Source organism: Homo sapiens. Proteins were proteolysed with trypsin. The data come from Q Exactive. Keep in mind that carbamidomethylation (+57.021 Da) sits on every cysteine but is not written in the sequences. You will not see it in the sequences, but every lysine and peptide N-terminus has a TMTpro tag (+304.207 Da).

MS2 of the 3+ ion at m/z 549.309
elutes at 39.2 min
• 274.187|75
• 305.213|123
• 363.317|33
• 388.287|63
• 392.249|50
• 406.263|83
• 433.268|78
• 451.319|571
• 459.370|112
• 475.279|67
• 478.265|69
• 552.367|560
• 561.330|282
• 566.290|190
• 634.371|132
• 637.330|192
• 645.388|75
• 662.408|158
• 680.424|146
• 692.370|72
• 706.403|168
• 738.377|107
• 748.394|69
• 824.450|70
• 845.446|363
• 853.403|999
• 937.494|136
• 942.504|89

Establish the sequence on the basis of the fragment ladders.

The precursor has m/z 549.309 and charge 3+, which gives a neutral mass of 1644.905 Da.

Beginning at water plus a proton (19.018), read the y ions from the C-terminus:
y1 451.319: +432.301 = K(+304.21)
y2 552.367: +101.048 = T
y3 680.424: +128.057 = Q
Spacing between the final y ion and MH+: 965.49 = a gap, left open

b series, N-terminal residue first, counted from a proton (1.007):
b1 406.263: +405.256 = T with the terminal +304.21
b2 566.290: +160.027 = C(+57.02)
b3 637.330: +71.040 = A
b4 738.377: +101.047 = T
b5 853.403: +115.026 = D

The complement of y 680.424 lies 113.09 from b 853.403: L/I

The peptide TCATDLQTK is the match, with a theoretical mass of 1644.900 Da. The ladders do not distinguish L from I.

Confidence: 0.99
Ion assignments:
b5	853.403
y1	451.319
y2	552.367
b3	637.330
b2	566.290
y3-H2O	662.408
y3	680.424
cleaved tag	305.213
b4	738.377
b1	406.263